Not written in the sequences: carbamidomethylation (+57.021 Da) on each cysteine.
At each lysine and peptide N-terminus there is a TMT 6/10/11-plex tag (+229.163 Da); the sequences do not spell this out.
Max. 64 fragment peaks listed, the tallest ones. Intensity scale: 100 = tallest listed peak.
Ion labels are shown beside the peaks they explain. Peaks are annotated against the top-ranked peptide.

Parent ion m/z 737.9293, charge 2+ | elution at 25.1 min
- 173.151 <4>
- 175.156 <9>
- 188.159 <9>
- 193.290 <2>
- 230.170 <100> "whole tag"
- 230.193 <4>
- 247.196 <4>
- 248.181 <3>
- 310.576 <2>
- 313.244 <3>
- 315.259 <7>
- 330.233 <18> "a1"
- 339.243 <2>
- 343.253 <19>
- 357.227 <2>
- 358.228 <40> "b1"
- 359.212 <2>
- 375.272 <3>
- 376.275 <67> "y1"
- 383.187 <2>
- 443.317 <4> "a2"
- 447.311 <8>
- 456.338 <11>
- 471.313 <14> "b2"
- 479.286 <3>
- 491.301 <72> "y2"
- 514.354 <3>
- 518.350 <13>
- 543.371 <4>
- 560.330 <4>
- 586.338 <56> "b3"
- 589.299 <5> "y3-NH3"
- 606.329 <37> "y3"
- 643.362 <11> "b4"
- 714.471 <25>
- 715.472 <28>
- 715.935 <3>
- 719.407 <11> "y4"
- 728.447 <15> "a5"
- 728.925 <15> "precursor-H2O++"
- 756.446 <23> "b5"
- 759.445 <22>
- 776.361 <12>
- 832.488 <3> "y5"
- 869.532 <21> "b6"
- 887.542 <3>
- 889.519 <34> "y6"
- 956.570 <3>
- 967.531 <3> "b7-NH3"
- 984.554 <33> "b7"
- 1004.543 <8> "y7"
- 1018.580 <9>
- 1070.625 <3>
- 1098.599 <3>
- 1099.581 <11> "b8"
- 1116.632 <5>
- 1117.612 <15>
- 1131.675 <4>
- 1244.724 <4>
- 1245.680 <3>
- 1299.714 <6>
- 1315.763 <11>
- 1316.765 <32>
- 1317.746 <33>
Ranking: {"QLDGLLN(deam)DK": "very strong, 99%"}
Calculated mass: 1473.8445 Da
Precursor error: -0.3 ppm
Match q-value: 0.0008
Neutral mass: 1473.844 Da
Order taken from the database: none

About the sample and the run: The biological material was derived from Gallus gallus. The sample: strain: specific-pathogen-free chicken; material: bursa of Fabricius; fraction: 5. The peptides result from digestion with trypsin. Spectra were recorded on Q Exactive Plus using HCD fragmentation.